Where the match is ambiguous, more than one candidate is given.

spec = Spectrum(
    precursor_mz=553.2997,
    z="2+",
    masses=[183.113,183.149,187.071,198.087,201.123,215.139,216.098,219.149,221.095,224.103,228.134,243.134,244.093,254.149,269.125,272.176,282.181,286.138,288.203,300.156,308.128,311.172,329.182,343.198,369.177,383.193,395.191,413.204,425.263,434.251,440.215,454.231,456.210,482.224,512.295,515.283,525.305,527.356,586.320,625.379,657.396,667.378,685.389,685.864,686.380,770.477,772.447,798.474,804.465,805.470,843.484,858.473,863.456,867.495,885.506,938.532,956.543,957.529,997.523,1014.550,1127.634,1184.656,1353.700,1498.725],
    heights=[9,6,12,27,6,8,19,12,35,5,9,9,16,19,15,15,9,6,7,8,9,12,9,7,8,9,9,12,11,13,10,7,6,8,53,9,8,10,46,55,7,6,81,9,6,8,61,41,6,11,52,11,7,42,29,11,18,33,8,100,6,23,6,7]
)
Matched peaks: 221.095 y2 +AM, 308.128 y3 +S, 515.283 b5, 586.320 b6 +A, 685.389 b7 +V, 343.198 b7 2+, 798.474 b8 +L, 885.506 b9 +S, 956.543 b10 +A, 667.378 b7-H2O, 867.495 b9-H2O, 434.251 b9-H2O 2+, 938.532 b10-H2O, 657.396 a7, 770.477 a8
Assignment: KGESIAVLSAM 0.99
Modified residues: none
Chemical formula: C47H84N12O16S
Theoretical neutral mass: 1104.5849 Da
Precursor mass error: -0.0 ppm
Explained intensity: 31%
Organism: Saccharomyces cerevisiae
Cleavage: one end was not made by the enzyme
Order not fixed by the main ion series: K1-I5

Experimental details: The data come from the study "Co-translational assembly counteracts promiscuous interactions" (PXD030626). The sample was prepared from Saccharomyces cerevisiae. Conditions of this sample: material: affinity pull-down eluate. Enzyme used for proteolysis: trypsin. Measured on Orbitrap Fusion Lumos. Fragment m/z values are singly charged equivalents where a charge could be assigned, and as recorded otherwise.